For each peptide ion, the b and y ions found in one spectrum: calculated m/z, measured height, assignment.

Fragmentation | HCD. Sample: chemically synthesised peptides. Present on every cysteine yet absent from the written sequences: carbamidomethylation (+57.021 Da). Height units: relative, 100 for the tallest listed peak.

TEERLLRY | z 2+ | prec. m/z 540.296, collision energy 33
182.0812	14.0 [y1]
231.0975	16.0 [b2]
338.1823	7.0 [y2]
360.1401	2.0 [b3]
360.7294	21.0 [y5 2+]
425.2507	100.0 [y6 2+]
451.2664	8.0 [y3]
489.7720	4.0 [y7 2+]
516.2413	6.0 [b4]
564.3504	14.0 [y4]
629.3253	5.0 [b5]
742.4094	11.0 [b6]

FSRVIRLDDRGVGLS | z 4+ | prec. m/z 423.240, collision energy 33
106.0499	35.0 [y1]
235.1077	3.0 [b2]
380.2348	4.0 [b6 2+]
391.2088	1.0 [b3]
420.2387	6.0 [b10 3+]
439.2458	10.0 [b11 3+]
472.2686	9.0 [b12 3+]
485.9512	9.0 [y13 3+]
490.2773	2.0 [b4]
491.2758	100.0 [b13 3+]
494.2903	12.0 [b8 2+]
514.9619	51.0 [y14 3+]
528.9705	9.0 [b14 3+]
551.8038	7.0 [b9 2+]
588.3464	1.0 [y6]
603.3613	1.0 [b5]
703.3734	1.0 [y7]
736.4100	10.0 [b13 2+]

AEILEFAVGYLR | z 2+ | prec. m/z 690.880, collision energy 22
175.1190	8.0 [y1]
201.0870	38.0 [b2]
288.2030	15.0 [y2]
314.1711	69.0 [b3]
427.2551	30.0 [b4]
451.2664	23.0 [y3]
508.2878	84.0 [y4]
534.2979	6.0 [y9 2+]
556.2977	35.0 [b5]
590.8398	31.0 [y10 2+]
607.3562	46.0 [y5]
655.3611	2.0 [y11 2+]
678.3933	58.0 [y6]
703.3661	22.0 [b6]
774.4033	24.0 [b7]
825.4617	97.0 [y7]
873.4716	29.0 [b8]
930.4931	12.0 [b9]
954.5043	100.0 [y8]
1067.5884	67.0 [y9]
1093.5564	7.0 [b10]
1180.6725	19.0 [y10]
1206.6405	3.0 [b11]

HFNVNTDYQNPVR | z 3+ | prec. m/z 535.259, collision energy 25
175.1190	12.0 [y1]
186.1237	10.0 [y3 2+]
243.1452	3.0 [y4 2+]
249.6266	2.0 [b4 2+]
274.1874	3.0 [y2]
285.1346	8.0 [b2]
306.6481	9.0 [b5 2+]
307.1745	7.0 [y5 2+]
357.1719	15.0 [b6 2+]
371.2401	70.0 [y3]
388.7061	12.0 [y6 2+]
399.1775	17.0 [b3]
414.6854	6.0 [b7 2+]
485.2831	100.0 [y4]
496.2170	7.0 [b8 2+]
496.7434	2.0 [y8 2+]
498.2459	40.0 [b4]
560.2463	2.0 [b9 2+]
612.2889	39.0 [b5]
613.3416	64.0 [y5]
617.2678	4.0 [b10 2+]
713.3365	8.0 [b6]
776.4050	49.0 [y6]
828.3635	68.0 [b7]
891.4319	20.0 [y7]
991.4268	13.0 [b8]
992.4796	8.0 [y8]
1119.4854	4.0 [b9]
1233.5283	2.0 [b10]

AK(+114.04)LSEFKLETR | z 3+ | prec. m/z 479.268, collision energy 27
175.1190	2.0 [y1]
259.6503	1.0 [y4 2+]
276.1666	19.0 [y2]
314.1823	10.0 [b2]
323.6978	6.0 [y5 2+]
397.2320	27.0 [y6 2+]
405.2092	13.0 [y3]
427.2664	6.0 [b3]
461.7533	5.0 [y7 2+]
505.2693	29.0 [y8 2+]
514.2984	1.0 [b4]
518.2933	34.0 [y4]
561.8113	100.0 [y9 2+]
580.8192	2.0 [b9 2+]
643.3409	8.0 [b5]
646.3882	10.0 [y5]
682.8802	11.0 [y10 2+]
790.4094	5.0 [b6]
793.4567	6.0 [y6]
918.5043	2.0 [b7]
922.4993	2.0 [y7]
1009.5313	4.0 [y8]
1122.6154	2.0 [y9]

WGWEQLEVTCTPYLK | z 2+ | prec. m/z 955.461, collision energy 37
147.1128	11.0 [y1]
244.1080	35.0 [b2]
260.1969	26.0 [y2]
423.2602	11.0 [y3]
430.1874	19.0 [b3]
520.3130	100.0 [y4]
559.2300	14.0 [b4]
621.3607	17.0 [y5]
687.2885	3.0 [b5]
781.3913	14.0 [y6]
800.3726	4.0 [b6]
882.4390	31.0 [y7]
929.4152	2.0 [b7]
981.5074	20.0 [y8]
1028.4836	2.0 [b8]
1110.5499	19.0 [y9]
1223.6340	14.0 [y10]
1351.6926	6.0 [y11]
1480.7352	5.0 [y12]
1487.6624	2.0 [b12]

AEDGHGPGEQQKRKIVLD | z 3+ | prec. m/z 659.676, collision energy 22
510.1943	40.0 [b5]
705.9068	40.0 [y12 2+]
734.4175	100.0 [y13 2+]
865.9503	20.0 [b16 2+]
888.9712	20.0 [y16 2+]

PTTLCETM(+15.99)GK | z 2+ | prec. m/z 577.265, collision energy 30
147.1128	14.0 [y1]
199.1077	59.0 [b2]
204.1343	14.0 [y2]
300.1554	19.0 [b3]
351.1697	10.0 [y3]
371.1489	7.0 [y6 2+]
413.2395	10.0 [b4]
427.6910	6.0 [y7 2+]
452.2173	22.0 [y4]
528.7386	3.0 [y9 2+]
573.2701	2.0 [b5]
581.2599	24.0 [y5]
702.3127	3.0 [b6]
741.2906	84.0 [y6]
854.3746	52.0 [y7]
955.4223	100.0 [y8]
1056.4700	61.0 [y9]

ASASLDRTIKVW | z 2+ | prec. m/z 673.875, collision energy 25
159.0764	2.0 [b2]
205.0972	8.0 [y1]
304.1656	17.0 [y2]
317.1456	1.0 [b4]
432.2605	6.0 [y3]
522.2958	11.0 [b10 2+]
545.2566	2.0 [b6]
559.3218	2.0 [y9 2+]
571.8300	100.0 [b11 2+]
594.8404	5.0 [y10 2+]
638.3564	3.0 [y11 2+]
701.3577	1.0 [b7]
802.4934	2.0 [y6]
915.4894	22.0 [b9]
917.5203	2.0 [y7]
1030.6044	1.0 [y8]
1043.5844	21.0 [b10]
1117.6365	2.0 [y9]
1142.6528	3.0 [b11]

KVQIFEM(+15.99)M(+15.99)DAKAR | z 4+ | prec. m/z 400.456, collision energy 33
175.1190	66.7 [y1]
178.6183	2.8 [b3 2+]
187.6292	4.2 [y3 2+]
223.1477	30.6 [y4 2+]
228.1707	15.3 [b2]
246.1561	66.7 [y2]
280.6612	6.9 [y5 2+]
354.1789	23.6 [y6 2+]
356.2292	84.7 [b3]
374.2510	47.2 [y3]
377.5038	4.2 [y9 3+]
427.6966	37.5 [y7 2+]
445.2881	84.7 [y4]
469.3133	100.0 [b4]
492.2179	19.4 [y8 2+]
560.3151	65.3 [y5]
565.7521	9.7 [y9 2+]
707.3505	25.0 [y6]
854.3859	4.2 [y7]

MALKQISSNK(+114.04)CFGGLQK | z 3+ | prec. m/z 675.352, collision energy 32
147.1128	56.0 [y1]
203.0849	40.0 [b2]
275.1714	26.0 [y2]
316.1689	17.0 [b3]
388.2554	8.0 [y3]
445.2769	12.0 [y4]
502.2984	48.0 [y5]
526.2713	24.0 [y8 2+]
572.3225	34.0 [b5]
608.3293	14.0 [b10 2+]
649.3668	69.0 [y6]
670.3248	12.0 [y11 2+]
685.4066	37.0 [b6]
772.4386	13.0 [b7]
809.3975	100.0 [y7]
854.9436	24.0 [y14 2+]
911.4857	10.0 [y15 2+]
973.5135	17.0 [b9]
1051.5353	24.0 [y8]
1252.6102	11.0 [y10]
1339.6423	11.0 [y11]

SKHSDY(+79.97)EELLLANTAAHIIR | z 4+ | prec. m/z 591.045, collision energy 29
175.1190	8.0 [y1]
216.1343	2.0 [b2]
269.6766	3.0 [y4 2+]
288.2030	8.0 [y2]
360.5489	5.0 [y10 3+]
391.2376	10.0 [y7 2+]
398.2435	2.0 [y11 3+]
399.6445	3.0 [b6 2+]
401.2871	3.0 [y3]
448.2591	25.0 [y8 2+]
464.1658	13.0 [b7 2+]
483.7776	70.0 [y9 2+]
528.6871	53.0 [b8 2+]
538.3460	17.0 [y4]
540.3196	100.0 [y10 2+]
585.2292	66.0 [b9 2+]
596.8617	56.0 [y11 2+]
609.3831	29.0 [y5]
641.7712	31.0 [b10 2+]
653.4037	13.0 [y12 2+]
680.4202	20.0 [y6]
698.3132	3.0 [b11 2+]
781.4679	12.0 [y7]
782.4463	3.0 [y14 2+]
895.5108	13.0 [y8]
927.3244	3.0 [b7]
966.5479	14.0 [y9]
1056.3669	40.0 [b8]
1169.4510	29.0 [b9]